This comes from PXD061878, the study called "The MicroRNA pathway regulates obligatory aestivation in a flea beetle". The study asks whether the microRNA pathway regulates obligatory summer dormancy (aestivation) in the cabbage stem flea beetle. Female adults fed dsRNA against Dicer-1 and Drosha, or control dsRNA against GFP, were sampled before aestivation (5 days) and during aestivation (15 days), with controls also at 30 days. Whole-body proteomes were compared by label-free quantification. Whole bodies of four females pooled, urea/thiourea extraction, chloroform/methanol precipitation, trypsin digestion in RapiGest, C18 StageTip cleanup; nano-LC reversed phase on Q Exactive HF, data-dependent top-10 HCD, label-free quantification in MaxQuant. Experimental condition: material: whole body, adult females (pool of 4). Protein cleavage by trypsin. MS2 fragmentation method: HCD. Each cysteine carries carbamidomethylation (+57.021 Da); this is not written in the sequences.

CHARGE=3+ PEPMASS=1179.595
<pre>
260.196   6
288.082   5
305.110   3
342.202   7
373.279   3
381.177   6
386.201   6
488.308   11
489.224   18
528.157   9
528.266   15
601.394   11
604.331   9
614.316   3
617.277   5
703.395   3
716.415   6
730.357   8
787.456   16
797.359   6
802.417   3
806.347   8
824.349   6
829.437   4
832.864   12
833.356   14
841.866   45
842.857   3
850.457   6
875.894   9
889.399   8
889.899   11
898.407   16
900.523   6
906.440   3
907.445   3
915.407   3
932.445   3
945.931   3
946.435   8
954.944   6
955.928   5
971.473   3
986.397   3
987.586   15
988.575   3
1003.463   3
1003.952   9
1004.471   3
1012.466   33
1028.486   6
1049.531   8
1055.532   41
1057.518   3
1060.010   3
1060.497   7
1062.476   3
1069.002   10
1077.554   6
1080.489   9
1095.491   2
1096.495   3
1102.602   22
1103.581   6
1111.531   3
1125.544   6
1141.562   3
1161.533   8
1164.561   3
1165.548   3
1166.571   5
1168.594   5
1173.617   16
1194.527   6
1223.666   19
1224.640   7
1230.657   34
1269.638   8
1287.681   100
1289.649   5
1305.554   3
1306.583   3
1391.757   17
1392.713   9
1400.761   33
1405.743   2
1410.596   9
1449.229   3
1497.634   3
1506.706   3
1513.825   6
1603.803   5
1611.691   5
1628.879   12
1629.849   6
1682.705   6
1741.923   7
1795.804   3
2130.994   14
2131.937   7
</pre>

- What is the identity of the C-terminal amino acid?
  Lysine, K.

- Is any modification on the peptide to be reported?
  No reportable modification.

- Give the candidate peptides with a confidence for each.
  1. SVEDSPQHTVNSESNALLDLLGGADSIADLDIIK | confident, 99%

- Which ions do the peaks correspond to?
  260.196 = y2, 373.279 = y3, 488.308 = y4, 601.394 = y5, 716.415 = y6, 787.456 = y7, 900.523 = y8, 987.586 = y9, 1102.602 = y10, 1173.617 = y11, 1230.657 = y12, 1287.681 = y13, 1400.761 = y14, 1513.825 = y15, 1628.879 = y16, 1080.489 = b10, 1194.527 = b11, 1410.596 = b13, 1497.634 = b14, 1611.691 = b15, 806.347 = b15(2+), 1682.705 = b16, 841.866 = b16(2+), 1795.804 = b17, 898.407 = b17(2+), 954.944 = b18(2+), 1012.466 = b19(2+), 1069.002 = b20(2+), 1125.544 = b21(2+), 1062.476 = b10-H2O, 832.864 = b16-H2O(2+), 833.356 = b16-NH3(2+), 889.399 = b17-H2O(2+), 889.899 = b17-NH3(2+), 945.931 = b18-H2O(2+), 946.435 = b18-NH3(2+), 1003.463 = b19-H2O(2+), 1003.952 = b19-NH3(2+), 1060.010 = b20-H2O(2+), 1060.497 = b20-NH3(2+), 342.202 = int. LLD, 386.201 = int. SNAL

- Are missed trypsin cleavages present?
  No missed sites.

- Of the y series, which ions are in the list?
  y2, y3, y4, y5, y6, y7, y8, y9, y10, y11, y12, y13, y14, y15 and y16.

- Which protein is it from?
  AP-1 complex subunit gamma (PSYICH_LOCUS2400, A0A9P0G8Y9), residues 652 to 685.